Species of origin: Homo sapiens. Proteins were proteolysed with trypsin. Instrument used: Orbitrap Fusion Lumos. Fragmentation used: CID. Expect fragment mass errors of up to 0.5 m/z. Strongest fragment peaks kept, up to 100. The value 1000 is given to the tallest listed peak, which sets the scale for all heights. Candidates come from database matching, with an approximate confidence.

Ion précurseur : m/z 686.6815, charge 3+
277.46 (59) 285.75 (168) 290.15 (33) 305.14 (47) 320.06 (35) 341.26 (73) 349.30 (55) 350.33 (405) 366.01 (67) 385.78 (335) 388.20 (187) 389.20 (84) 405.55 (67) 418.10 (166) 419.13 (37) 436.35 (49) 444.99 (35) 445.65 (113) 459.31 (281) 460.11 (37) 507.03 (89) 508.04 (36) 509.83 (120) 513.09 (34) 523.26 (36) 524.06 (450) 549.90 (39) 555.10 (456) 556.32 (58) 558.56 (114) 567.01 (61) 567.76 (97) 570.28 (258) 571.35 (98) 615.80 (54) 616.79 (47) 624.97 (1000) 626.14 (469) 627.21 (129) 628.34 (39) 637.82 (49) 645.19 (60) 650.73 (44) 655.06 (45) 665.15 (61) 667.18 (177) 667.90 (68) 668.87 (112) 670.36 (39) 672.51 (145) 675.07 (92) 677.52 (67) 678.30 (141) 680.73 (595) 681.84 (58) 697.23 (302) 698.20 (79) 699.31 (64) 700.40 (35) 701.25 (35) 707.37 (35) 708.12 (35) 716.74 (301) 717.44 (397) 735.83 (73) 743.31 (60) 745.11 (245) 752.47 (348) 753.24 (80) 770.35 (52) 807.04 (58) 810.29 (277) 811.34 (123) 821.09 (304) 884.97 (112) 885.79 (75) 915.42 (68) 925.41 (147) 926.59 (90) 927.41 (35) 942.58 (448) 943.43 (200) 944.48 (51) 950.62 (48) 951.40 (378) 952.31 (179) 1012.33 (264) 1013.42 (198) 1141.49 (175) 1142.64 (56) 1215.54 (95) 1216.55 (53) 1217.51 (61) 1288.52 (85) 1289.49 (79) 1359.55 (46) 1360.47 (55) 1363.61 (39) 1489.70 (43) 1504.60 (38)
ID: K(tmtpro)HEAFESDLAAHQDR
Conf.: tentative
Also possible: (tmtpro)-KHEAFESDLAAHQDR (tentative)
Too few site-determining ions to place the modification firmly.
Neutral mass: 2057.023 Da
Matched peaks for the leading candidate: {"b2++": 285.75, "y2+": 290.15, "b3++": 350.33, "b4++": 385.78, "y7++": 405.55, "y3+": 418.10, "y3+ isotope": 419.13, "b5++": 459.31, "y9++": 507.03, "b6++": 524.06, "y4+": 555.10, "b7++": 567.76, "b2+": 570.28, "b8++": 624.97, "y5+": 626.14, "y5+ isotope": 627.21, "b9-H2O++": 672.51, "y6+": 697.23, "y6+ isotope": 698.20, "b10++": 716.74, "b11-H2O++": 743.31, "y13++": 745.11, "b11++": 752.47, "b4+": 770.35, "y7+": 810.29, "y7+ isotope": 811.34, "b12++": 821.09, "b13++": 884.97, "y8+": 925.41, "y8+ isotope": 926.59, "b14++": 942.58, "y9+": 1012.33, "y9+ isotope": 1013.42, "y10+": 1141.49, "y10+ isotope": 1142.64, "y11+": 1288.52, "y11+ isotope": 1289.49, "y12+": 1359.55}